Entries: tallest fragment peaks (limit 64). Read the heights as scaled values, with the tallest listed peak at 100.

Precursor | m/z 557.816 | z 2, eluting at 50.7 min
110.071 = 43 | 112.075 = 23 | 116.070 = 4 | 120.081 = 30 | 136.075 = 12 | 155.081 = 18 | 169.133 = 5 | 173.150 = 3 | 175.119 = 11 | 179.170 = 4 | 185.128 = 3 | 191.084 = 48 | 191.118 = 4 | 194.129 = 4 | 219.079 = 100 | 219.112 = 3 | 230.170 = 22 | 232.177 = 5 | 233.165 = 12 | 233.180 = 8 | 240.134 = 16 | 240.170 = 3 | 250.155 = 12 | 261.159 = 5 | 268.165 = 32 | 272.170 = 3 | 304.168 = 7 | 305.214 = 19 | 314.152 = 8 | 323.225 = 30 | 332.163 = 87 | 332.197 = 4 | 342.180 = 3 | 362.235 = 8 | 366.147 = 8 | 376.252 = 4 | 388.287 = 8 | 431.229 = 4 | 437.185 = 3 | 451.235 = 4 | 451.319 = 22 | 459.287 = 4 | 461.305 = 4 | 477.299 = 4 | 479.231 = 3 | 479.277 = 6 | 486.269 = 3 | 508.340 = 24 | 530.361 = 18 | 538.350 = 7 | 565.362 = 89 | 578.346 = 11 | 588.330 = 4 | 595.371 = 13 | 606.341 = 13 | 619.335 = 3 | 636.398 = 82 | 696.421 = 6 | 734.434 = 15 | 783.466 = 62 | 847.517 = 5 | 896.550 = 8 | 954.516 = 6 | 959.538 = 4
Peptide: M(ox)ALFAGGK(tmtpro), 0.99
Mods: oxidation on M1 and a TMTpro tag on K8
Chemical formula: C44[13C]7H84N10[15N]2O13S
Order not fixed by the main ion series: M1-A2
Annotation:
110.071 = 43 n/a | 112.075 = 23 n/a | 116.070 = 4 n/a | 120.081 = 30 immonium F | 136.075 = 12 n/a | 155.081 = 18 b2-CH4SO | 169.133 = 5 n/a | 173.150 = 3 n/a | 175.119 = 11 n/a | 179.170 = 4 n/a | 185.128 = 3 internal AL | 191.084 = 48 a2 | 191.118 = 4 internal FA-CO | 194.129 = 4 n/a | 219.079 = 100 b2 | 219.112 = 3 internal FA | 230.170 = 22 n/a | 232.177 = 5 n/a | 233.165 = 12 internal LF-CO | 233.180 = 8 n/a | 240.134 = 16 n/a | 240.170 = 3 n/a | 250.155 = 12 n/a | 261.159 = 5 internal LF | 268.165 = 32 b3-CH4SO | 272.170 = 3 n/a | 304.168 = 7 a3 | 305.214 = 19 whole tag | 314.152 = 8 b3-H2O | 323.225 = 30 n/a | 332.163 = 87 b3 | 332.197 = 4 internal ALF | 342.180 = 3 n/a | 362.235 = 8 n/a | 366.147 = 8 n/a | 376.252 = 4 n/a | 388.287 = 8 n/a | 431.229 = 4 n/a | 437.185 = 3 n/a | 451.235 = 4 a4 | 451.319 = 22 y1 | 459.287 = 4 n/a | 461.305 = 4 n/a | 477.299 = 4 n/a | 479.231 = 3 b4 | 479.277 = 6 n/a | 486.269 = 3 b5-CH4SO | 508.340 = 24 y2 | 530.361 = 18 n/a | 538.350 = 7 n/a | 565.362 = 89 y3 | 578.346 = 11 n/a | 588.330 = 4 n/a | 595.371 = 13 n/a | 606.341 = 13 n/a | 619.335 = 3 n/a | 636.398 = 82 y4 | 696.421 = 6 n/a | 734.434 = 15 n/a | 783.466 = 62 y5 | 847.517 = 5 n/a | 896.550 = 8 y6 | 954.516 = 6 n/a | 959.538 = 4 n/a

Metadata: Source organism: Homo sapiens. The peptides come from proteins digested with trypsin. MS instrument: Orbitrap Exploris 480 | fragmentation: HCD.